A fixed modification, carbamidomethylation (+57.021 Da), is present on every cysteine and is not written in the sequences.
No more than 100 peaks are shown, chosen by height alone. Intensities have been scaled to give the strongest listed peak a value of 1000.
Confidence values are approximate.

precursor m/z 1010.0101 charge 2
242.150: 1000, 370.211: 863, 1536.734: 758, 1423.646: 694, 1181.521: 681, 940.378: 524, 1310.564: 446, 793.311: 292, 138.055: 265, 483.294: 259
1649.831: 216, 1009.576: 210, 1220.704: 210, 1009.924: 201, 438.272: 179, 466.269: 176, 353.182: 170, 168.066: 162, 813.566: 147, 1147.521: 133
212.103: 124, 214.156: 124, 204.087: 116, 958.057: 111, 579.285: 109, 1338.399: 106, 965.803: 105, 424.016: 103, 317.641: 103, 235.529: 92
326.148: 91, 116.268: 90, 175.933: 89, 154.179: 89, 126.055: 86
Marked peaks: internal-NP = 212.103, a2 = 214.156, b2 = 242.150, internal-NPN = 326.148, b3-NH3 = 353.182, b3 = 370.211, b4-NH3 = 466.269, b4 = 483.294, y7 = 793.311, y8 = 940.378, y10 = 1181.521, y11 = 1310.564, y12 = 1423.646, y13 = 1536.734, y14 = 1649.831
Match: IQQILLELQFPENPNNS and a sodium ion in place of a proton (+21.982 Da), position not fixed by the fragments [0.90]
Neutral mass: 2018.006 Da

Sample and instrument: The specimen is from Exaiptasia diaphana. Recorded for this sample: material: whole anemones; extract: TiO2 phosphopeptide enrichment after high pH fractionation. Proteolytic enzyme: trypsin. Fragment m/z values are singly charged equivalents where a charge could be assigned, and as recorded otherwise.